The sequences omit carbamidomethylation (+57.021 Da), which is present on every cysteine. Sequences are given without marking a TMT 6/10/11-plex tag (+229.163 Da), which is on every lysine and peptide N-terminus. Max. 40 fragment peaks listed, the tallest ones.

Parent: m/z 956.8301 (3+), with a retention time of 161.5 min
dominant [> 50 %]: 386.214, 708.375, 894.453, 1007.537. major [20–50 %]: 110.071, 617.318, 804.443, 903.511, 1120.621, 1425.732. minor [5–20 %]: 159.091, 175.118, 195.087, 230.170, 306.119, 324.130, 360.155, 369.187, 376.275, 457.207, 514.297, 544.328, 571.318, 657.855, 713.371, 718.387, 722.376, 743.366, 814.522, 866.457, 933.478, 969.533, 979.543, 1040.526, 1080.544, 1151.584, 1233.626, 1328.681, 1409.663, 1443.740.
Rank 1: YLSDWILHGEPPFDLIELDPNR - 99%
Modified residues: only the fixed ones
Precursor error: -0.4 ppm
Bonds covered: 11 of 21
Organism: Felis catus
Identified fragments: 386.214: y3; 708.375: b4; 894.453: b5; 1007.537: b6; 1120.621: b7; 110.071: immonium H; 1425.732: y12; 175.118: y1; 713.371: y12²⁺; 230.170: tag ion; 969.533: y8; 457.207: internal PPFD; 722.376: b10²⁺; 657.855: b9²⁺; 1328.681: y11; 195.087: internal HG; 324.130: internal HGE; 369.187: y3-NH3; 306.119: internal HGE-H2O; 159.091: immonium W; 743.366: y6; 866.457: a5; 1443.740: b10; 360.155: internal PFD; 979.543: a6

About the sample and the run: The biological material was derived from Felis catus. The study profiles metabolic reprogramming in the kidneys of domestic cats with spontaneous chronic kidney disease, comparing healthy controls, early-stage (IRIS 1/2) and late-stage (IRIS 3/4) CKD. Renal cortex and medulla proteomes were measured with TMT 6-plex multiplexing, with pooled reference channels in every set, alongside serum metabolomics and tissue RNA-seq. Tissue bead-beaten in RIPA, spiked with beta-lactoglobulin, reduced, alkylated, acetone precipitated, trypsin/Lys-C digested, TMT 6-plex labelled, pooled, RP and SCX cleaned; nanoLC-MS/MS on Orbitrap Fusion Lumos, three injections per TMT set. Conditions of this sample: material: kidney cortex. Cleavage enzyme: trypsin. Mass spectrometer: Orbitrap Fusion Lumos.